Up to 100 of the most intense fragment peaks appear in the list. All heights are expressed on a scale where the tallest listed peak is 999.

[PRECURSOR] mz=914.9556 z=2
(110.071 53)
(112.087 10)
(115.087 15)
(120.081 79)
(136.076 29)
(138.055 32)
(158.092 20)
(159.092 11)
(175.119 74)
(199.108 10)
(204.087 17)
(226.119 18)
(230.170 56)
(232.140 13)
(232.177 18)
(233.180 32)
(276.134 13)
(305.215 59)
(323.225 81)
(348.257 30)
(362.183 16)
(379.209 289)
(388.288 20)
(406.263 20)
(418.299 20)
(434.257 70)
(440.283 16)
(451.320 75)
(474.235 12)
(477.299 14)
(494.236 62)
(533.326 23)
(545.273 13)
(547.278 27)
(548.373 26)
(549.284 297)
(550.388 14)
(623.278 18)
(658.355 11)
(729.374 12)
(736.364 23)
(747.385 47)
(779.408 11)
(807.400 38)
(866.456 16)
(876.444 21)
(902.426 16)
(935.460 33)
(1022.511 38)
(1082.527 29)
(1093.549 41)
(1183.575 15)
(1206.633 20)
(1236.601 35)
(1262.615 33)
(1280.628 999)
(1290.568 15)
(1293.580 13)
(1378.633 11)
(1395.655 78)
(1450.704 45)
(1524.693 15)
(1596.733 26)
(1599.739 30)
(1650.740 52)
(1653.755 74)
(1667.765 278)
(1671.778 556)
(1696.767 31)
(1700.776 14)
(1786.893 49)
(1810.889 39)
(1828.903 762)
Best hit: (tmtpro)-EDPTFQALEDFGR
P(correct): 99%
Modifications: a TMTpro tag on the N-terminus; Molecular formula: C75[13C]7H122N18[15N]2O27; Monoisotopic mass: 1827.8964 Da; Mass error: +0.1 ppm; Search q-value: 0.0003; Species: Rattus norvegicus; Observed mass: 1827.897 Da
Ions assigned:
ion	m/z
y_1	175.119
y_2	232.140
y_3	379.209
y_4	494.236
y_5	623.278
y_6	736.364
y_7	807.400
y_8	935.460
y_9	1082.527
y_10	1183.575
y_11	1280.628
y_12	1395.655
b_1	434.257
b_2	549.284
b_4	747.385
b_6	1022.511
b_7	1093.549
b_8	1206.633
b_10	1450.704
y_1-NH3	158.092
y_3-NH3	362.183
y_11-H2O	1262.615
y_12-NH3	1378.633
b_4-H2O	729.374
b_5-H2O	876.444
a_1	406.263
precursor	1828.903
int PT	199.108
int FQ	276.134
int PTFQ	474.235
int PTFQA	545.273
int PTFQAL	658.355
Imm-R-NH3	112.087
Imm-F	120.081
tag ion	305.215

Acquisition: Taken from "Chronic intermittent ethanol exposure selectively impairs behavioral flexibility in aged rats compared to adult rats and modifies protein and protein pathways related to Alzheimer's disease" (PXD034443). The sample originates from Rattus norvegicus. Sample details: material: hippocampus; time: aged (70 weeks old at start); tmt mix: ethanol gavage and water gavage rats; fraction: 13. The protease here was trypsin. MS/MS acquired on Q Exactive HF.